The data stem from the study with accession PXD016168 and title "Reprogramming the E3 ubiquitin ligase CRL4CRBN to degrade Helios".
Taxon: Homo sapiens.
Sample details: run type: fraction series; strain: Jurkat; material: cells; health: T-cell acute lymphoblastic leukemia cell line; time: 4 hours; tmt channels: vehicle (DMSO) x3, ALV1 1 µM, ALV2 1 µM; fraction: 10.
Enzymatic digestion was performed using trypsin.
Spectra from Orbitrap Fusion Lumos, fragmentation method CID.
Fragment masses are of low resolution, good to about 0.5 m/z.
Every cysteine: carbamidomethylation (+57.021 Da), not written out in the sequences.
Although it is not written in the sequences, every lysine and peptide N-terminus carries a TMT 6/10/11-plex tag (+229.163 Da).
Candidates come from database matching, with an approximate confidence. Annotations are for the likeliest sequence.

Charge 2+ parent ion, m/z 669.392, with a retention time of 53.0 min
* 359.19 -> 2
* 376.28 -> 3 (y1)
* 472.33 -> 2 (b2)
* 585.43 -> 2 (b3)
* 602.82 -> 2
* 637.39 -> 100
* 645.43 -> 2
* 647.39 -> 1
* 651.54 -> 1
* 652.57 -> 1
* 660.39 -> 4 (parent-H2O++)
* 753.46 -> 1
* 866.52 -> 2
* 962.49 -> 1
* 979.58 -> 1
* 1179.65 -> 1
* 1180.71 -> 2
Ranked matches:
1. EILTM[+15.9949]EK (90%)
Modifications: oxidation on M5; Theoretical neutral mass: 1336.7678 Da; Cleavages seen: 3 of 6; Taxon: Homo sapiens; Precursor neutral mass: 1336.769 Da; Order not shown by the fragments: E1-I2, T4-E6